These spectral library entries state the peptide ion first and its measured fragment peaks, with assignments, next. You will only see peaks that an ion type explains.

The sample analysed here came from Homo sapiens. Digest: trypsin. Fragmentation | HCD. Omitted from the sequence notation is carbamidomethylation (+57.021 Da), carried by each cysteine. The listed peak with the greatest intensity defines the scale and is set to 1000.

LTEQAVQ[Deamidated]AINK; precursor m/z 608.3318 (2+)
- 101.071 (146) "Imm-Q"
- 102.055 (177) "Imm-E"
- 129.102 (272) "y1-H2O"
- 143.118 (164) "int. AV-CO"
- 147.113 (211) "y1"
- 171.113 (169) "int. AV"
- 187.144 (869) "a2"
- 197.129 (834) "b2-H2O"
- 203.103 (203) "int. TE-CO"
- 215.139 (624) "b2"
- 228.134 (176) "int. IN"
- 231.098 (212) "int. TE"
- 240.098 (293) "int. EQ-H2O"
- 244.129 (154) "y2-NH3"
- 258.108 (175) "int. EQ"
- 261.155 (688) "y2"
- 300.155 (131) "int. AVQ[Deamidated]"
- 326.171 (309) "b3-H2O"
- 359.156 (169) "int. TEQ"
- 371.192 (257) "int. AVQ[Deamidated]A"
- 374.239 (325) "y3"
- 428.213 (120) "int. EQAV"
- 430.193 (82) "int. TEQA"
- 445.277 (529) "y4"
- 543.277 (78) "b5"
- 574.320 (912) "y5"
- 673.388 (739) "y6"
- 744.425 (1000) "y7"
- 855.457 (205) "y8-NH3"
- 872.485 (528) "y8"
- 983.512 (179) "y9-H2O"
- 1001.527 (716) "y9"
- 1102.579 (244) "y10"
Confidence: high

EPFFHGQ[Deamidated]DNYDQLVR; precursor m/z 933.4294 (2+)
- 110.072 (112) "Imm-H"
- 120.081 (151) "Imm-F"
- 175.119 (101) "y1"
- 195.088 (17) "int. HG"
- 199.108 (14) "a2"
- 217.136 (12) "int. PF-CO"
- 245.129 (12) "int. PF"
- 274.187 (18) "y2"
- 285.134 (46) "int. FH"
- 356.160 (56) "b3-H2O"
- 374.172 (14) "b3"
- 432.202 (19) "int. FFH"
- 439.158 (14) "int. HGQ[Deamidated]D"
- 515.332 (164) "y4"
- 521.239 (14) "b4"
- 640.287 (103) "b5-H2O"
- 658.299 (37) "b5"
- 673.312 (191) "y11²⁺"
- 697.305 (21) "b6-H2O"
- 746.842 (73) "y12²⁺"
- 793.422 (14) "y6"
- 820.380 (22) "y13²⁺"
- 826.356 (35) "b7-H2O"
- 868.904 (61) "y14²⁺"
- 869.411 (91) "y14²⁺ iso1"
- 907.466 (89) "y7"
- 924.423 (642) "precursor-H2O²⁺"
- 924.924 (1000) "precursor-H2O²⁺ iso1"
- 941.385 (38) "b8-H2O"
- 1022.490 (61) "y8"
- 1151.538 (47) "y9"
- 1208.556 (423) "y10"
- 1333.513 (44) "b11-H2O"
- 1345.617 (184) "y11"
- 1492.686 (51) "y12"
Confidence: high

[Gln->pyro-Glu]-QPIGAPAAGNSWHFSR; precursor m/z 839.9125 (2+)
- 120.082 (39) "Imm-F"
- 129.067 (40) "int. GA"
- 169.098 (34) "int. AP"
- 175.119 (28) "y1"
- 209.092 (29) "b2"
- 242.151 (28) "int. IGA"
- 262.152 (45) "y2"
- 294.181 (64) "a3"
- 322.176 (152) "b3"
- 379.198 (819) "b4"
- 409.220 (61) "y3"
- 411.198 (36) "int. PAAGN"
- 450.237 (282) "b5"
- 471.212 (53) "int. WHF"
- 546.280 (134) "y4"
- 606.783 (42) "y11-NH3²⁺"
- 607.286 (46) "y11-NH3²⁺ iso1"
- 615.294 (512) "y11²⁺"
- 650.807 (62) "y12²⁺"
- 732.358 (55) "y5"
- 933.434 (53) "y7"
- 990.454 (187) "y8"
- 1061.488 (235) "y9"
- 1132.524 (65) "y10"
- 1229.584 (1000) "y11"
Confidence: high